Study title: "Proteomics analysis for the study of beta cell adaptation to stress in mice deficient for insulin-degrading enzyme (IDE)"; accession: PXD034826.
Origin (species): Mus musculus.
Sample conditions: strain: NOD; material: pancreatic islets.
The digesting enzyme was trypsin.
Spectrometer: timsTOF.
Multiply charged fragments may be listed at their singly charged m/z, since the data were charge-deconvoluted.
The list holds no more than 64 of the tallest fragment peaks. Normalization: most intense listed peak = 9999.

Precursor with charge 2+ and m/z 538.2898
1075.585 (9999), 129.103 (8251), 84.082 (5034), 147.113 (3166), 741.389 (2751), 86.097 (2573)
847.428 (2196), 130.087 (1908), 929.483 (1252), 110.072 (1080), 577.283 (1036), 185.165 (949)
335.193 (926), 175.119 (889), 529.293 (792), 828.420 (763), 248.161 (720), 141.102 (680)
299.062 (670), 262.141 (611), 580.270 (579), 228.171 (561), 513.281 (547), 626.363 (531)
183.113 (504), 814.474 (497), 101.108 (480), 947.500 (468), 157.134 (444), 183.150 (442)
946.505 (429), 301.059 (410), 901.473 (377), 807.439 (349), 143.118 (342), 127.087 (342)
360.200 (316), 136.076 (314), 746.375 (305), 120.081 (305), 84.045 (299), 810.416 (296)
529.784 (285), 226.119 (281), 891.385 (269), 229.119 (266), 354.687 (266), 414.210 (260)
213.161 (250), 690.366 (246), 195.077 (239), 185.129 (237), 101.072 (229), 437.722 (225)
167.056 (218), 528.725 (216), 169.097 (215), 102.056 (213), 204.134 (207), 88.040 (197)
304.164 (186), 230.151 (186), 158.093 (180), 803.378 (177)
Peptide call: RAE[+57.0215]VLDSTK (doubtful, 35%) / [+57.0215]-RAEVLDSTK (doubtful, 30%)
Same sequence; the site is what is uncertain.
Neutral mass: 1074.565 Da
What each peak is for the leading candidate: immonium K-NH3 = 84.082 | immonium L/I = 86.097 | immonium D = 88.040 | immonium K = 101.108 | y1-H2O = 129.103 | y1-NH3 = 130.087 | y1 = 147.113 | y2-H2O = 230.151 | y2 = 248.161 | y3 = 335.193 | b3 = 414.210 | b4 = 513.281 | prec-H2O^2 = 529.293 | prec-NH3^2 = 529.784 | b5 = 626.363 | b6 = 741.389 | b7-H2O = 810.416 | b7 = 828.420 | y8-H2O = 901.473